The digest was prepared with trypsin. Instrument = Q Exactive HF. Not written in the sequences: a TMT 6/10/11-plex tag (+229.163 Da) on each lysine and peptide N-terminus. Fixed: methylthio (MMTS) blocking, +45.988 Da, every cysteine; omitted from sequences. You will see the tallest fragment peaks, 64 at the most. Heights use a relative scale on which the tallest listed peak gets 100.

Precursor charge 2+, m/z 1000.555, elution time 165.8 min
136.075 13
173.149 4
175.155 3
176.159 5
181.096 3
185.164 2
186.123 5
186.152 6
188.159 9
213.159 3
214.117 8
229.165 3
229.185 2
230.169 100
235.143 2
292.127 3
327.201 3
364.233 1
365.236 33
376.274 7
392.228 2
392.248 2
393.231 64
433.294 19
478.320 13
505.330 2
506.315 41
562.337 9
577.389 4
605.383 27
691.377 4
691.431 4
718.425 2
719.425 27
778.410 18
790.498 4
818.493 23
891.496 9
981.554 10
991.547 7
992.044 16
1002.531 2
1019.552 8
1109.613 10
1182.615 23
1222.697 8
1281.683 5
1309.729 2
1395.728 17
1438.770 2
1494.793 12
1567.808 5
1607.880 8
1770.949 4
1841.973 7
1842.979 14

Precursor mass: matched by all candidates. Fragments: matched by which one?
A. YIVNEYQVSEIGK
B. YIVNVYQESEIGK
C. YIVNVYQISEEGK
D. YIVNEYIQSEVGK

C, i.e. YIVNVYQISEEGK. Number of matched b and y ions: 11 for A, 17 for B, 23 for C and 11 for D.

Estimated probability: 0.99
Peak identities:
136.075  Imm-Y
185.164  IV-CO internal
186.123  VN-CO internal
213.159  IV internal
214.117  VN internal
230.169  intact tag
292.127  YQ internal
327.201  IVN internal
365.236  a1
376.274  y1
393.231  b1
433.294  y2
478.320  a2
506.315  b2
562.337  y3
577.389  a3
605.383  b3
691.377  y4
691.431  a4
719.425  b4
778.410  y5
790.498  a5
818.493  b5
891.496  y6
981.554  b6
991.547  p-H2O++
992.044  p-NH3++
1002.531  y7-NH3
1019.552  y7
1109.613  b7
1182.615  y8
1222.697  b8
1281.683  y9
1309.729  b9
1395.728  y10
1438.770  b10
1494.793  y11
1567.808  b11
1607.880  y12